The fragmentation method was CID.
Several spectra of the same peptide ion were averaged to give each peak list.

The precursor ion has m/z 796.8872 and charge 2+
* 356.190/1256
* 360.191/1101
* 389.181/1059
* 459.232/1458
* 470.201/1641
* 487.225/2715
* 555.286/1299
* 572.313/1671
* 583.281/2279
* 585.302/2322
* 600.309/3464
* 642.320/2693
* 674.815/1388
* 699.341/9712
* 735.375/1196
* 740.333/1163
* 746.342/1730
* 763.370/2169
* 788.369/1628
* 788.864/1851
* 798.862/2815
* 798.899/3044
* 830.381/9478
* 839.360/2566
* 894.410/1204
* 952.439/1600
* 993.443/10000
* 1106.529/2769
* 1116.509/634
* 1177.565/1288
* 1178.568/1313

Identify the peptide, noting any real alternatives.
LMGNALYMGGPGAGQR, very strong

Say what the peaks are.
360.191 (y3), 585.302 (y6), 642.320 (y7), 699.341 (y8), 830.381 (y9), 993.443 (y10), 1106.529 (y11), 1177.565 (y12), 674.815 (y14++), 740.333 (y15++), 487.225 (b5), 600.309 (b6), 763.370 (b7), 894.410 (b8), 470.201 (b5-NH3), 583.281 (b6-NH3), 746.342 (b7-NH3), 459.232 (a5), 572.313 (a6), 735.375 (a7), 788.369 (precursor-NH3++), 356.190 (GNAL internal), 788.864 (precursor-NH3++ isotope), 1178.568 (y12 isotope)

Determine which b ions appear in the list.
b5, b6, b7 and b8.